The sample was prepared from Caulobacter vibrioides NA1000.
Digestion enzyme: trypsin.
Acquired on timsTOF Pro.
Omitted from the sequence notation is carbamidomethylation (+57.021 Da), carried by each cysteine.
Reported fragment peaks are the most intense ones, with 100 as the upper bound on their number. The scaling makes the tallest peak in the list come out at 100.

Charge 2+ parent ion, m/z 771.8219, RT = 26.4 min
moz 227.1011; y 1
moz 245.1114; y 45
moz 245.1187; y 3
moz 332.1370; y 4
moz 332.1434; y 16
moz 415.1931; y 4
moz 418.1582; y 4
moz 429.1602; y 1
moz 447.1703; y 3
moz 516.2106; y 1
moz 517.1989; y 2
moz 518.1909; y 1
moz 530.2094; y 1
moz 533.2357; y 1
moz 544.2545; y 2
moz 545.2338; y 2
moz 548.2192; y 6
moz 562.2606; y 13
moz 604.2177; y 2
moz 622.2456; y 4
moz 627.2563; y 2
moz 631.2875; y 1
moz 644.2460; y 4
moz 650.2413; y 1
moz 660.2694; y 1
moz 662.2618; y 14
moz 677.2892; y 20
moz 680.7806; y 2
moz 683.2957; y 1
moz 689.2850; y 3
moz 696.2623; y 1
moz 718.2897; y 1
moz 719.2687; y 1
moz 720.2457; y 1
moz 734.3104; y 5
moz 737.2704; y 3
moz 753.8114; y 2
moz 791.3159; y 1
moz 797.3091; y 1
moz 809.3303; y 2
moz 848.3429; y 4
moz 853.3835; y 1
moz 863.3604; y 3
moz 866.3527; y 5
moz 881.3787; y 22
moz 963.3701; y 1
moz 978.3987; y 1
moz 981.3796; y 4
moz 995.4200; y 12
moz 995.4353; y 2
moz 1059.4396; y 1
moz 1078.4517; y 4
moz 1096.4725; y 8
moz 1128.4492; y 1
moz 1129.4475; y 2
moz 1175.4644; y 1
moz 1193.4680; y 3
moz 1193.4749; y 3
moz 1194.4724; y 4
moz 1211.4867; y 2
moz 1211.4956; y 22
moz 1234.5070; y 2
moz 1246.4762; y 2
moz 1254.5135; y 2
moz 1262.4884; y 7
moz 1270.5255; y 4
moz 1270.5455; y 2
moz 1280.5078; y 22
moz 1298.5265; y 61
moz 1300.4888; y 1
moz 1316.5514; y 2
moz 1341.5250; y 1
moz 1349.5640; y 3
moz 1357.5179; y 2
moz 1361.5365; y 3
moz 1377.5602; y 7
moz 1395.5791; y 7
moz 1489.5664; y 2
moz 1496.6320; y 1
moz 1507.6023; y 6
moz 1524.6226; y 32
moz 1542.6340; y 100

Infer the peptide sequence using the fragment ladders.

The neutral mass calculated from the precursor m/z 771.8219 and charge 2+ is 1541.629 Da.

y series, read from the C-terminus, starting from water plus a proton (19.018):
y2 245.1114: +226.0936 = a gap, perhaps E + P
y3 332.1434: +87.0320 = S
y4 447.1703: +115.0269 = D
y5 548.2192: +101.0489 = T
y6 662.2618: +114.0426 = N
y7 809.3303: +147.0685 = F
y8 866.3527: +57.0224 = G
y9 981.3796: +115.0269 = D
y10 1128.4492: +147.0696 = F
y12 1357.5179: +229.0687 = a gap, perhaps D + N
How far from the last y ion to MH+? 185.12 = a gap, perhaps G + K

From the N-terminus, the b series, with one proton (1.007) as its origin:
b ion 415.1931: +414.1858 = a stretch that the mass alone does not identify
b ion 562.2606: +147.0675 = F
b ion 677.2892: +115.0286 = D
b ion 734.3104: +57.0212 = G
b ion 881.3787: +147.0683 = F
b ion 995.4200: +114.0413 = N
b ion 1096.4725: +101.0525 = T
b ion 1211.4956: +115.0231 = D
b ion 1298.5265: +87.0309 = S
b ion 1395.5791: +97.0526 = P
Mass difference, last b ion to MH+ minus H2O: 129.05 = E

That gives [185.12][229.0687]FDGFNTDSPE; these steps do not settle the rest.

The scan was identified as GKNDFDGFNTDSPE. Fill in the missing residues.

GK accounts for the 185.12 gap (calc. 185.116).
ND accounts for the 229.0687 gap (calc. 229.070).
Its calculated mass is 1541.627 Da, and the precursor gives 1541.629.

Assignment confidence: confident
Peak identities: 227.1011: y2-H2O; 245.1114: y2; 332.1434: y3; 415.1931: b4; 418.1582: internal-NTDS; 429.1602: y4-H2O; 447.1703: y4; 530.2094: y5-H2O; 544.2545: b5-H2O; 545.2338: b5-NH3; 548.2192: y5; 562.2606: b5; 644.2460: y6-H2O; 662.2618: y6; 677.2892: b6; 689.2850: b13-H2O(2+); 734.3104: b7; 791.3159: y7-H2O; 809.3303: y7; 848.3429: y8-H2O; 853.3835: a8; 863.3604: b8-H2O; 866.3527: y8; 881.3787: b8; 963.3701: y9-H2O; 978.3987: b9-NH3; 981.3796: y9; 995.4200: b9; 1078.4517: b10-H2O; 1096.4725: b10; 1128.4492: y10; 1193.4749: b11-H2O; 1194.4724: b11-NH3; 1211.4956: b11; 1270.5255: a12; 1280.5078: b12-H2O; 1298.5265: b12; 1357.5179: y12; 1377.5602: b13-H2O; 1395.5791: b13; 1542.6340: p